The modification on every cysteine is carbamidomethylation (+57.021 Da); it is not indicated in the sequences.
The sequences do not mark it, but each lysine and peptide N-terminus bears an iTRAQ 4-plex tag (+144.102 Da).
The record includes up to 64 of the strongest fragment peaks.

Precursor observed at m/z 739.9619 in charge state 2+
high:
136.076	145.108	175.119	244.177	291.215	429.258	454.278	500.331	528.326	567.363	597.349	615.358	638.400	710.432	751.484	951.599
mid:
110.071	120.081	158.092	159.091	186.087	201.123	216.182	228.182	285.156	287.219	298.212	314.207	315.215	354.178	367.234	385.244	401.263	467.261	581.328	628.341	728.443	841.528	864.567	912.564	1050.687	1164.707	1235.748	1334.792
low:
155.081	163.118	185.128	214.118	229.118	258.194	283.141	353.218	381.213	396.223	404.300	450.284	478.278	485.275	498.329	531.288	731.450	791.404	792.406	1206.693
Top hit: VANVSLLALYK (high)
Chemical formula: C64[13C]6H119N15[15N]2O17 | Calculated mass: 1477.9112 Da | Matched intensity: 82% | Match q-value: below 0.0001 | Protein: Small ribosomal subunit protein uS12 (Rps23, P62267) | Species: Mus musculus | Residues whose order the peaks leave open: none
What each peak is: {"Y immonium": 136.076, "whole tag": 145.108, "AN-CO internal": 158.092, "LA internal": 185.128, "AN internal": 186.087, "SL internal": 201.123, "NV internal": 214.118, "a(1)": 216.182, "b(1)": 244.177, "ANV internal": 285.156, "a(2)": 287.219, "y(1)": 291.215, "LLA internal": 298.212, "SLL internal": 314.207, "b(2)": 315.215, "SLLA internal": 385.244, "a(3)": 401.263, "b(3)": 429.258, "y(2)": 454.278, "a(4)": 500.331, "b(4)": 528.326, "y(3)": 567.363, "b(5)-H2O": 597.349, "b(5)": 615.358, "y(4)": 638.400, "b(6)-H2O": 710.432, "b(6)": 728.443, "parent-NH3(2+)": 731.450, "y(5)": 751.484, "b(7)": 841.528, "y(6)": 864.567, "b(8)": 912.564, "y(7)": 951.599, "y(9)": 1164.707, "y(10)": 1235.748}

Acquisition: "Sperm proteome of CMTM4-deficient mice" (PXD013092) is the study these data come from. Species: Mus musculus. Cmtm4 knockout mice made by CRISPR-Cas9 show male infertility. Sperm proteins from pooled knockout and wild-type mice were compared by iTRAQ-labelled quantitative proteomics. Sample details: material: sperm; itraq mix: Cmtm4 knockout and wild type. Proteins were digested with trypsin. Analysis was carried out on Q Exactive.